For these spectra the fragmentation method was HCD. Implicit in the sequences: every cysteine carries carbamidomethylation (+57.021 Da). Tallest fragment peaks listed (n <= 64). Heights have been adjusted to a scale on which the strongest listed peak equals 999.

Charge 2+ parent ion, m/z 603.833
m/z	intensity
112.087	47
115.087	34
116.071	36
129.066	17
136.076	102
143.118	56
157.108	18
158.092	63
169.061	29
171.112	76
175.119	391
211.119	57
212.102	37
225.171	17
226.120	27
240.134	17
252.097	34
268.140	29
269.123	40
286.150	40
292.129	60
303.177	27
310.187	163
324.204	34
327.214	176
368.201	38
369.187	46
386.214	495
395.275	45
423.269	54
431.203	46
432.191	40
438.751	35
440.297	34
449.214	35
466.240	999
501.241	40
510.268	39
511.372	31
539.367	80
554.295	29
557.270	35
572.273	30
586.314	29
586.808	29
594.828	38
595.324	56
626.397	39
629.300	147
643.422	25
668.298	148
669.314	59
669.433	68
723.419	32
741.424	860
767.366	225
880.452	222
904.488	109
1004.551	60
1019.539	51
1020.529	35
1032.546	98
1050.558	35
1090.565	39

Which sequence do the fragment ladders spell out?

Converting the precursor at m/z 603.833 (2+) to neutral mass gives 1205.651 Da.

y ladder, read from the C-terminal end, beginning with water plus a proton (19.018):
y1 175.119: +156.101 = R
y2 303.177: +128.058 = Q
y3 466.240: +163.063 = Y
y5 668.298: +202.058 = a mass that would fit A + M, or D + S
y6 767.366: +99.068 = V
y7 880.452: +113.086 = L/I
Last y ion to whole peptide (MH+): 326.21 = residues not identified by this step

b series from the N-terminal end, starting value H+ (1.007):
b? 327.214: +326.207 = residues not identified by this step
b? 440.297: +113.083 = L/I
b? 539.367: +99.070 = V
b? 626.397: +87.030 = S
b? 741.424: +115.027 = D
b? 904.488: +163.064 = Y
b? 1032.546: +128.058 = Q
What is left from the last b ion to MH+ less water: 156.10 = R

Together the steps give (326.207 Da)LVSDYQR, with each open stretch written as its mass. Leu and Ile weigh the same, so both are written L.

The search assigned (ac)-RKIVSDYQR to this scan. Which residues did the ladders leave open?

326.207: (ac)-RK, 326.207 by calculation
The whole peptide comes to 1205.652 Da, against 1205.651 measured.

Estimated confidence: 90%
Next best: RK(ac)IVSDYQR (prob. 5%)
Peak labels for the leading candidate: y(3) at 466.240, b(6) at 741.424, y(1) at 175.119, y(6) at 767.366, y(7) at 880.452, b(2) at 327.214, b(2)-NH3 at 310.187, y(5) at 668.298, b(7) at 904.488, immonium Y at 136.076, b(8) at 1032.546, b(4) at 539.367, y(1)-NH3 at 158.092, internal YQ at 292.129, a(8) at 1004.551, parent-NH3^2+ at 595.324, b(3)-NH3 at 423.269, immonium R-NH3 at 112.087, y(2)-NH3 at 286.150, b(5) at 626.397, parent-H2O^2+ at 594.828, y(3)-NH3 at 449.214, b(3) at 440.297, b(6)-H2O at 723.419, a(4) at 511.372, y(2) at 303.177, y(1)-H2O at 157.108